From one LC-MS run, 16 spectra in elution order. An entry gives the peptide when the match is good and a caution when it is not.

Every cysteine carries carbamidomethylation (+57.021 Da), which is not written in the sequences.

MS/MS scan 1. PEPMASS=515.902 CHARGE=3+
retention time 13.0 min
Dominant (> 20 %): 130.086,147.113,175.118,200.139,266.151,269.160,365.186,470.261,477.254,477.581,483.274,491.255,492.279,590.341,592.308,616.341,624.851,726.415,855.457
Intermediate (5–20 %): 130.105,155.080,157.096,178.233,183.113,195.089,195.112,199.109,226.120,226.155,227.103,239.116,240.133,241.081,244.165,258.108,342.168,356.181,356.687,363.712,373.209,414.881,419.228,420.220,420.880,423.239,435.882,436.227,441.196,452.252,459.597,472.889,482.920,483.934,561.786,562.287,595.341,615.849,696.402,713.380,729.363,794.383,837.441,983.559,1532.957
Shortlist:
- STHNS(ph)PIHTATGSR, probability 85%
Mods: phosphorylation on S5
Formula: C59H97N22O25P
Explained intensity: 22%
Bond coverage: 6 of 13
Ions assigned: y1+ = 175.118; y7-H2O++ = 356.181; y7++ = 365.186; y4+ = 420.220; y9++ = 470.261; y5+ = 491.255; y11-H3PO4++ = 561.786; y11-H3PO4++ 13C = 562.287; y6+ = 592.308; y7+ = 729.363

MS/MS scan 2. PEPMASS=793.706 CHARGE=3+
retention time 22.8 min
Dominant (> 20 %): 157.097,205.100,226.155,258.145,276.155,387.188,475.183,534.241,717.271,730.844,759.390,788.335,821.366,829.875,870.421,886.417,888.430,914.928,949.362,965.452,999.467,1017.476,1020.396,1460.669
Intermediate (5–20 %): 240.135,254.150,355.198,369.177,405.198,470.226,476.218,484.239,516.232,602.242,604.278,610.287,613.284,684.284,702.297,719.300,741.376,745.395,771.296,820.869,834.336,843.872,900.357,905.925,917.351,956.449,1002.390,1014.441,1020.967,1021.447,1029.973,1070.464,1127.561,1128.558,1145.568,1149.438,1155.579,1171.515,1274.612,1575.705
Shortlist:
- KSS(ph)PKEEVASEPEEAASPTTPK, probability 25%
- KSSPKEEVAS(ph)EPEEAASPTTPK, probability 15%
- KS(ph)SPKEEVASEPEEAASPTTPK, probability 10%
- GSLPFRT(ph)KCINGTINYPTCV isolated at M+1, probability 10%
Ions assigned for the leading candidate: y2-H2O+ = 226.155; b6-H2O+ = 719.300; y17++ = 886.417; b8+ = 965.452; y11+ = 1127.561; y11+ 13C = 1128.558

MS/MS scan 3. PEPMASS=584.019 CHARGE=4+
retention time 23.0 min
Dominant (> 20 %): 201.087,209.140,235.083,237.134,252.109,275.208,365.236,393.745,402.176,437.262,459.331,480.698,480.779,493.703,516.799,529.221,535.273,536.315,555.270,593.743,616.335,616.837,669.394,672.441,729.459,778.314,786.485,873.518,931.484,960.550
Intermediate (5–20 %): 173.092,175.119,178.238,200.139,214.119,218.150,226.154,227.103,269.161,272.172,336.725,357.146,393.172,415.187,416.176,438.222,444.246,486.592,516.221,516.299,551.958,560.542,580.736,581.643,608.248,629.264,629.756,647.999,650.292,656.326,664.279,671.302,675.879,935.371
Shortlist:
- NHPGSDTS(ph)PEAEASSGGGGVALKK, probability 70%
- NHPGSDT(ph)SPEAEASSGGGGVALKK, probability 20%
Protein: Large neutral amino acids transporter small subunit 2 (Slc7a8, Q9QXW9)
Ions assigned for the leading candidate: internal EA-CO = 173.092; internal EA = 201.087; internal GGV = 214.119; internal PE = 227.103; b2-NH3+ = 235.083; b2+ = 252.109; y2+ = 275.208; y7++ = 336.725; y8++ = 365.236; y9++ = 393.745; y10++ = 437.262; y4+ = 459.331; y11++ = 480.779; y16+++ = 486.592; y12++ = 516.299; b6+ = 608.248; y14++ = 616.335; y14++ 13C = 616.837; y7+ = 672.441; y8+ = 729.459; b8-H3PO4+ = 778.314; y9+ = 786.485; y10+ = 873.518; y11+ = 960.550

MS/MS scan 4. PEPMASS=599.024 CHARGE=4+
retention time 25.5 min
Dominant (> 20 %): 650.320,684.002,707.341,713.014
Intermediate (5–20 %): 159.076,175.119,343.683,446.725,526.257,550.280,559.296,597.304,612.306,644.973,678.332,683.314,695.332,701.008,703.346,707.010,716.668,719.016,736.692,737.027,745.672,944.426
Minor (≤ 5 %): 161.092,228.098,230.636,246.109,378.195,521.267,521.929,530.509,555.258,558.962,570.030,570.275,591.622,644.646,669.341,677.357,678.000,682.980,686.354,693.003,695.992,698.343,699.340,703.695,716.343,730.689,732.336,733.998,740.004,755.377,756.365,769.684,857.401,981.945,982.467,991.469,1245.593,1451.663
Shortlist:
- SASTNCLRPDTSLHS(ph)PERER, probability 98%
Mods: phosphorylation on S15
Formula: C92H154N33O38PS
Explained intensity: 27%
Bond coverage: 8 of 19
Protein: Regulating synaptic membrane exocytosis protein 1 (Rims1, Q99NE5)
Ions assigned: b2+ = 159.076; y1+ = 175.119; b3-H2O+ = 228.098; y3++ = 230.636; b3+ = 246.109; y5++ = 343.683; y6-H3PO4++ = 378.195; y7-H3PO4++ = 446.725; y14+++ = 591.622; y10-H3PO4++ = 597.304; y15+++ = 644.973; y5-NH3+ = 669.341; y16+++ = 682.980; y16+++ 13C = 683.314; y5+ = 686.354; y12-H3PO4++ = 703.346; y17+++ = 716.668; y18+++ = 745.672; y6-H3PO4+ = 755.377

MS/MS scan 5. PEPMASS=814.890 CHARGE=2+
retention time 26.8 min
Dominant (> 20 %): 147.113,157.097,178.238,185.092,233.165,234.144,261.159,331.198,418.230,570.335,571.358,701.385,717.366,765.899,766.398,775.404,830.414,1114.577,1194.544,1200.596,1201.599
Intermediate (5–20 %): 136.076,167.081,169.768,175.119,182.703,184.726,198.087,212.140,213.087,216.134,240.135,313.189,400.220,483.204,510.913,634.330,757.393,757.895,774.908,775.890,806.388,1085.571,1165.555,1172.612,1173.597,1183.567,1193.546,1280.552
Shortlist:
- FLEQSRS(ph)PSVSPSK, probability 75%
- FLEQS(ph)RSPSVSPSK, probability 15%
Protein: Syndetin (Vps50, Q8CI71)
Ions assigned for the leading candidate: y1+ = 147.113; internal PS-CO = 157.097; internal PS-H2O = 167.081; internal PS = 185.092; y2-H2O+ = 216.134; a2+ = 233.165; y2+ = 234.144; b2+ = 261.159; y3-H2O+ = 313.189; y3+ = 331.198; y4-H2O+ = 400.220; y4+ = 418.230; y7+ = 701.385; parent-H3PO4++ = 765.899; parent-H3PO4++ 13C = 766.398; b7-H3PO4+ = 830.414; b10-H2O+ = 1193.546; b10-H2O+ 13C = 1194.544; b11-H3PO4+ = 1200.596; b11-H3PO4+ 13C = 1201.599; b11-H2O+ = 1280.552

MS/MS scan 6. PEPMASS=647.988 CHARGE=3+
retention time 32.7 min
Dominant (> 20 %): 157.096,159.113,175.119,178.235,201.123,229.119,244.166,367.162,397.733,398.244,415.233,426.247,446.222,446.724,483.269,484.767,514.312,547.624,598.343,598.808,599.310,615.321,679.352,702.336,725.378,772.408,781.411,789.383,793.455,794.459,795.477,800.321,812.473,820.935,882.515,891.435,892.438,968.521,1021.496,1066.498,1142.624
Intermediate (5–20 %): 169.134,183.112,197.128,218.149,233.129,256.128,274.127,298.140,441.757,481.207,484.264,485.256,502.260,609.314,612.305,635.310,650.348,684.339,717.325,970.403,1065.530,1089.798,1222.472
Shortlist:
- KS(ph)SSSSGVPYSPAIPNKR, probability 25%
- KSSS(ph)SSGVPYSPAIPNKR, probability 20%
- KSSSS(ph)SGVPYSPAIPNKR, probability 15%
- KSS(ph)SSSGVPYSPAIPNKR, probability 15%
Ions assigned for the leading candidate: y1+ = 175.119; y7++ = 398.244; y8++ = 441.757; y4+ = 514.312; parent-H3PO4+++ = 615.321; b8-H3PO4+ = 702.336; y7+ = 795.477; b8+ = 800.321; y8+ = 882.515; y10+ = 1142.624

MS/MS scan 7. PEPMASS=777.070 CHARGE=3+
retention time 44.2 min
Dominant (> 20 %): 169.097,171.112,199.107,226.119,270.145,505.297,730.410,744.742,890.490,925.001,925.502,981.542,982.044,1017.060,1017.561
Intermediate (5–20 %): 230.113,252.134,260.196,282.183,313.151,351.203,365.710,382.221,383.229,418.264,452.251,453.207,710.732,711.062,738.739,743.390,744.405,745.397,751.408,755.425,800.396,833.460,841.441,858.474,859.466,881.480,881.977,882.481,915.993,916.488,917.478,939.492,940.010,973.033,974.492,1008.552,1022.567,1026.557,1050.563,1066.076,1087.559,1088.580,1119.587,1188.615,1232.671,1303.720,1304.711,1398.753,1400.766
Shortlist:
- TPALS(ph)PQRPLTTQQPQSGTLK, probability 99%
Mods: phosphorylation on S5
Formula: C97H166N29O35P
Explained intensity: 77%
Bond coverage: 12 of 20
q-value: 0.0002
Protein: Synapsin-2 (Syn2, Q64332)
Ions assigned: internal PA = 169.097; a2+ = 171.112; b2+ = 199.107; internal PQ = 226.119; internal TQ = 230.113; b3-H2O+ = 252.134; y2+ = 260.196; b3+ = 270.145; internal PAL = 282.183; internal PQS = 313.151; y7++ = 365.710; internal PQR = 382.221; b4+ = 383.229; y4+ = 418.264; b5-H3PO4+ = 452.251; y5+ = 505.297; y7+ = 730.410; parent-H3PO4+++ = 744.405; parent-H3PO4+++ 13C = 744.742; b14-H3PO4++ = 751.408; b14++ = 800.396; b8-H3PO4+ = 833.460; y8-NH3+ = 841.441; y8+ = 858.474; y16-H2O++ = 881.480; y16-NH3++ = 881.977; y16-NH3++ 13C = 882.481; y16++ = 890.490; y17-H3PO4++ = 925.001; y17-H3PO4++ 13C = 925.502; y18-H3PO4++ = 981.542; y18-H3PO4++ 13C = 982.044; y19-H3PO4++ = 1017.060; y19-H3PO4++ 13C = 1017.561; y10+ = 1087.559; y11+ = 1188.615; y13+ = 1398.753

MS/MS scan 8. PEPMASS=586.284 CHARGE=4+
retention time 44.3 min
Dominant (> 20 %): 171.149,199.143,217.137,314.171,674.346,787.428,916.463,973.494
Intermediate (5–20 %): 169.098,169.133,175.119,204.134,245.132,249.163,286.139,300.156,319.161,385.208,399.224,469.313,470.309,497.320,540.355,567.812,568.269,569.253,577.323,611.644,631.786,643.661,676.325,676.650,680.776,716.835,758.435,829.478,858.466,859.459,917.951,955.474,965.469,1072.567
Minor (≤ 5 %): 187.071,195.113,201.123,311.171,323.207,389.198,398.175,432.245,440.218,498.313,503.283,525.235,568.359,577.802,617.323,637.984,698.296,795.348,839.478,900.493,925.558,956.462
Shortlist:
- IMAPPERDLS(ph)PSEGDVAPPKR, probability 70%
- IMAPPERDLSPS(ph)EGDVAPPKR, probability 20%
Protein: Capping protein inhibiting regulator of actin like (Cracdl, E9Q3M9)
Ions assigned for the leading candidate: y1+ = 175.119; a2+ = 217.137; b2+ = 245.132; y4++ = 249.163; y4+ = 497.320; y5+ = 568.359; y18+++ = 676.325; y13++ = 716.835; y8+ = 839.478; y17-H3PO4++ = 916.463; y17-H2O++ = 956.462; y17++ = 965.469
Probably mixed in: VVDALGNAIDGK [z=2] - b2+ = 199.143; y2+ = 204.134; b3+ = 314.171; y3+ = 319.161; b4+ = 385.208; y4+ = 432.245; y5+ = 503.283; y6+ = 617.323; y7+ = 674.346; y8+ = 787.428; y9+ = 858.466; y10+ = 973.494; y11+ = 1072.567

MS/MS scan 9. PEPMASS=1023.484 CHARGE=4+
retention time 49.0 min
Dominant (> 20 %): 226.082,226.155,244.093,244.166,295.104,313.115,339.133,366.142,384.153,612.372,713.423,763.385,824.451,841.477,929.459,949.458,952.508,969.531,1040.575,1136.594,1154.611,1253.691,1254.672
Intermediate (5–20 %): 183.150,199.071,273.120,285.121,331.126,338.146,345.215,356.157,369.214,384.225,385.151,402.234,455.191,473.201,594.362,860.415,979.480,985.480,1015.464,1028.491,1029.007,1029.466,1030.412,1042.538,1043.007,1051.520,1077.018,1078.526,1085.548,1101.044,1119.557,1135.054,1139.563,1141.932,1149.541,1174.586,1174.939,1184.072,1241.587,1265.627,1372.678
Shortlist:
- ENSAAPS(ph)PGRPQSAS(ph)PAKEEQKSETLVNAQQTPLGTPK, probability 35%
- ENSAAPS(ph)PGRPQSASPAKEEQKS(ph)ETLVNAQQTPLGTPK, probability 15%
- ENSAAPS(ph)PGRPQS(ph)ASPAKEEQKSETLVNAQQTPLGTPK, probability 10%
- ENSAAPSPGRPQSAS(ph)PAKEEQKS(ph)ETLVNAQQTPLGTPK, probability 10%
Ions assigned for the leading candidate: b2-H2O+ = 226.082; y2-H2O+ = 226.155; b2+ = 244.093; y2+ = 244.166; internal NSA = 273.120; b3-H2O+ = 313.115; b3+ = 331.126; y3+ = 345.215; internal TPLG = 369.214; b4-H2O+ = 384.153; y4-H2O+ = 384.225; y4+ = 402.234; b5-H2O+ = 455.191; b5+ = 473.201; y6-H2O+ = 594.362; y6+ = 612.372; y7+ = 713.423; y8-NH3+ = 824.451; y8+ = 841.477; b10-H3PO4+ = 949.458; y9-NH3+ = 952.508; y9+ = 969.531; b10-NH3+ = 1030.412; y10+ = 1040.575; y11-H2O+ = 1136.594; y11+ = 1154.611; y12+ = 1253.691

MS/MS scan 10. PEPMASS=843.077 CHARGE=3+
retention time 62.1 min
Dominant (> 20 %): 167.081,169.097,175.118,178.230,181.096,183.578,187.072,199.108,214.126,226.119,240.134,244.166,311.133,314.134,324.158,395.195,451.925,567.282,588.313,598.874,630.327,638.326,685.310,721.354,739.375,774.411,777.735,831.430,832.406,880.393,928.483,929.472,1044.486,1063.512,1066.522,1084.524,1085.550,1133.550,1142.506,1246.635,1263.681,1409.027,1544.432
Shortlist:
- RGTPPETPPEALVSS(ph)PGSVVQADR, probability 80%
- RGTPPETPPEALVS(ph)SPGSVVQADR, probability 20%
Protein: AP-4 complex accessory subunit RUSC1 (Rusc1, Q8BG26)
Ions assigned for the leading candidate: y1+ = 175.118; y3++ = 181.096; internal AD = 187.072; internal TP = 199.108; b2+ = 214.126; internal PPE = 324.158; b11++ = 567.282; y5+ = 588.313; b6+ = 638.326; b7-H2O+ = 721.354; b7+ = 739.375; y7+ = 774.411; y8+ = 831.430; y9+ = 928.483; y11-H3PO4+ = 1084.524; b11+ = 1133.550; b12+ = 1246.635

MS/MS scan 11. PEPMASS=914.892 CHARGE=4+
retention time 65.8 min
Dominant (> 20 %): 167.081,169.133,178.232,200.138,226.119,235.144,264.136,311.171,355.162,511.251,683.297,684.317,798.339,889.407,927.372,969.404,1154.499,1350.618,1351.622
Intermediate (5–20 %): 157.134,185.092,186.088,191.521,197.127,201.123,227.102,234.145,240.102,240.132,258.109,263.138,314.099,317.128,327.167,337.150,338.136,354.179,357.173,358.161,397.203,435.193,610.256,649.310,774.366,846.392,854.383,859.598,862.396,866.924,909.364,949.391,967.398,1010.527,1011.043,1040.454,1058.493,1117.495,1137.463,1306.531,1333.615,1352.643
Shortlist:
- YVSS(ph)DGTEKEEVTMQGMPQEPVNIEDGDNYSK, probability 30%
- YVS(ph)SDGTEKEEVTMQGMPQEPVNIEDGDNYSK, probability 30%
- YVSSDGT(ph)EKEEVTMQGMPQEPVNIEDGDNYSK, probability 15%
- YVSSDGTEKEEVT(ph)MQGMPQEPVNIEDGDNYSK, probability 15%
Protein: Ankyrin-2 (Ank2, Q8C8R3)
Ions assigned for the leading candidate: y2+ = 234.145; a2+ = 235.144; b2+ = 263.138; internal PVN = 311.171; internal MQG = 317.128; internal PQE-H2O = 337.150; internal PQE = 355.162; internal EEV = 358.161; y3+ = 397.203; y4+ = 511.251; y6+ = 683.297; y8-H2O+ = 909.364; y8+ = 927.372; y9+ = 1040.454; y10-NH3+ = 1137.463; y10+ = 1154.499; y12+ = 1350.618; y12+ 13C = 1351.622

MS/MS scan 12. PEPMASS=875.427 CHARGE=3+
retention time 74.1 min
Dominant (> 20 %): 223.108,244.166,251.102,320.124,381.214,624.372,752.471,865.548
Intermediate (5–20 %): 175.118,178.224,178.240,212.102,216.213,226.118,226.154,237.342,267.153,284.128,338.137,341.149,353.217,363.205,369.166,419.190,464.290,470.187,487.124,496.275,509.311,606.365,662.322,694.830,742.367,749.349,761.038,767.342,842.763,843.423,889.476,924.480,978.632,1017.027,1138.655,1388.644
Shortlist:
- SYSVDKS(ph)PQDEGLCLLKPPSVPK, probability 85%
Mods: phosphorylation on S7
Formula: C112H183N28O40PS
Explained intensity: 72%
Bond coverage: 9 of 22
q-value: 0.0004
Protein: [F-actin]-monooxygenase MICAL3 (Mical3, Q8CJ19)
Ions assigned: a2+ = 223.108; internal PQ = 226.118; y2-H2O+ = 226.154; y2+ = 244.166; b2+ = 251.102; b3-H2O+ = 320.124; b3+ = 338.137; internal PPSV = 381.214; b4-H2O+ = 419.190; internal PQDE = 470.187; y5-H2O+ = 509.311; y6-H2O+ = 606.365; y6+ = 624.372; b6-H2O+ = 662.322; b7-H3PO4+ = 749.349; y7+ = 752.471; parent-H3PO4+++ = 842.763; y8+ = 865.548; y16++ = 889.476; y9+ = 978.632; y10+ = 1138.655; b13-H3PO4+ = 1388.644

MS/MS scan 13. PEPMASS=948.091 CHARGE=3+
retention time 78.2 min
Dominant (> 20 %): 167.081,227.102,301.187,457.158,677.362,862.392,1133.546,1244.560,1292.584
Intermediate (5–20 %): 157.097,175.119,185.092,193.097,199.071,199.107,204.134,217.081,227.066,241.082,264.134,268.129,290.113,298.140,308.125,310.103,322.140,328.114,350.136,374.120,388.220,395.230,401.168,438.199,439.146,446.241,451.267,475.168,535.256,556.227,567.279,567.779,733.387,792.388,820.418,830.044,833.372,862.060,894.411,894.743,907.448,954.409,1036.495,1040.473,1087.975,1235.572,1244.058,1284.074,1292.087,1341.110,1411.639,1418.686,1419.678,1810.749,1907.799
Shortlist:
- GYSYFTGSSPPLS(ph)PSTPSESPTFSPGK, probability 30%
- GYSYFTGSS(ph)PPLSPSTPSESPTFSPGK, probability 25%
- GYSY(ph)FTGSSPPLSPSTPSESPTFSPGK, probability 15%
- GYSYFTGS(ph)SPPLSPSTPSESPTFSPGK, probability 5%
Ions assigned for the leading candidate: a2+ = 193.097; y2+ = 204.134; b3-H2O+ = 290.113; y3+ = 301.187; b3+ = 308.125; y4+ = 388.220; y11++ = 567.279; y11++ 13C = 567.779; y7+ = 733.387; y8+ = 820.418; y10+ = 1036.495; y11+ = 1133.546; y14+ = 1418.686

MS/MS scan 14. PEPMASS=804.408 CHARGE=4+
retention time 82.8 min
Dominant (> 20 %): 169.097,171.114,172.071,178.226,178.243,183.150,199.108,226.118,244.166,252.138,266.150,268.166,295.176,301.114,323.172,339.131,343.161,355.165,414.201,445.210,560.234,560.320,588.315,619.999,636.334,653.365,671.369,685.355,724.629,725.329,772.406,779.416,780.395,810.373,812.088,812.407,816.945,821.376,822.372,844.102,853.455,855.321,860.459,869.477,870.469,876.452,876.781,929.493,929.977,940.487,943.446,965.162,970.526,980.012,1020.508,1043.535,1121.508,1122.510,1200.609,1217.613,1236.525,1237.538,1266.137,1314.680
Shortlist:
- GDLSQHATPLPT(ph)PAVLPGDSPITPTPEQIGK, probability 55%
- GDLSQHATPLPTPAVLPGDS(ph)PITPTPEQIGK, probability 30%
Protein: Target of Myb1 membrane trafficking protein (Tom1, O88746)
Ions assigned for the leading candidate: b7++ = 355.165; b9-H2O++ = 445.210; y6-H2O+ = 653.365; y6+ = 671.369; b14-NH3++ = 725.329; y7+ = 772.406; b8+ = 810.373; y8+ = 869.477; y9+ = 970.526; b10+ = 1020.508; b12-H3PO4+ = 1200.609

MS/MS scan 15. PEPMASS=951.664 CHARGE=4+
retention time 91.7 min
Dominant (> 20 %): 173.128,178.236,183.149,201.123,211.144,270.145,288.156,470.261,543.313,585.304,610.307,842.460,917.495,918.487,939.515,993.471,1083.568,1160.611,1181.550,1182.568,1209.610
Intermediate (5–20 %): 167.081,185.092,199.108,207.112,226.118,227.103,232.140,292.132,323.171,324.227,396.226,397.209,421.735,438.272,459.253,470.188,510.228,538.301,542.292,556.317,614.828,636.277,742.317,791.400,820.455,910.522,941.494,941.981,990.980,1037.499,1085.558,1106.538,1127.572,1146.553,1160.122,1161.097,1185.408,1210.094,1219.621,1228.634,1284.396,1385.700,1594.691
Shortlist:
- GHDLSPLASDILTNTS(ph)GS(ph)MDEGDDYLPPTTPAVEK, probability 15%
- GHDLSPLASDILTNT(ph)S(ph)GSMDEGDDYLPPTTPAVEK, probability 10%
- GHDLSPLASDILTNT(ph)SGS(ph)MDEGDDYLPPTTPAVEK, probability 10%
- GHDLSPLASDILTNTS(ph)GSMDEGDDY(ph)LPPTTPAVEK, probability 5%
Ions assigned for the leading candidate: internal TPA = 270.145; internal PPTT = 397.209; y8++ = 421.735; y9++ = 470.261; b5+ = 510.228; y5+ = 543.313; b12++ = 610.307; b8+ = 791.400; y8+ = 842.460; y9+ = 939.515; b10+ = 993.471; b11+ = 1106.538; b12+ = 1219.621

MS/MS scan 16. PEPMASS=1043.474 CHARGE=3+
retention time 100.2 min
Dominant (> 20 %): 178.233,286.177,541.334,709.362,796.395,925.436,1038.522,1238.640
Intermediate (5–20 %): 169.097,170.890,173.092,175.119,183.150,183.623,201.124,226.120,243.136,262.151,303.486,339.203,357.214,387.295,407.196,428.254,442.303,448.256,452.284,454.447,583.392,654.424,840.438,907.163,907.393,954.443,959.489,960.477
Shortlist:
- TALALAITDS(ph)ELS(ph)DEEASILESGGFSVSR, probability 50%
- TALALAIT(ph)DSELS(ph)DEEASILESGGFSVSR, probability 15%
- TALALAIT(ph)DS(ph)ELSDEEASILESGGFSVSR, probability 15%
Protein: Reticulophagy regulator 2 (Retreg2, Q6NS82)
Ions assigned for the leading candidate: b2+ = 173.092; y1+ = 175.119; internal SI = 201.124; internal EL = 243.136; y2+ = 262.151; b3+ = 286.177; b4-H2O+ = 339.203; b4+ = 357.214; y4+ = 448.256; b5-H2O+ = 452.284; b6+ = 541.334; b7+ = 654.424; y7+ = 709.362; y8+ = 796.395; y9+ = 925.436; y10+ = 1038.522; y12+ = 1238.640

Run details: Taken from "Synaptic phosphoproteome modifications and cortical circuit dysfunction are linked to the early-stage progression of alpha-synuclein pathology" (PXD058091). Species sampled: Mus musculus. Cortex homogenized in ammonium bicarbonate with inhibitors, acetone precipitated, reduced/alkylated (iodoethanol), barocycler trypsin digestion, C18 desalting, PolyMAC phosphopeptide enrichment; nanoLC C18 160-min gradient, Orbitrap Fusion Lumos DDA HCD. Sample conditions: strain: C57; material: sensorimotor cortex homogenate; treatment: monomeric alpha-synuclein (control); time: 3 months post-injection; extract: phosphopeptide enrichment (PolyMAC). The peptides result from digestion with trypsin. Instrument: Orbitrap Fusion Lumos (fragmentation by HCD).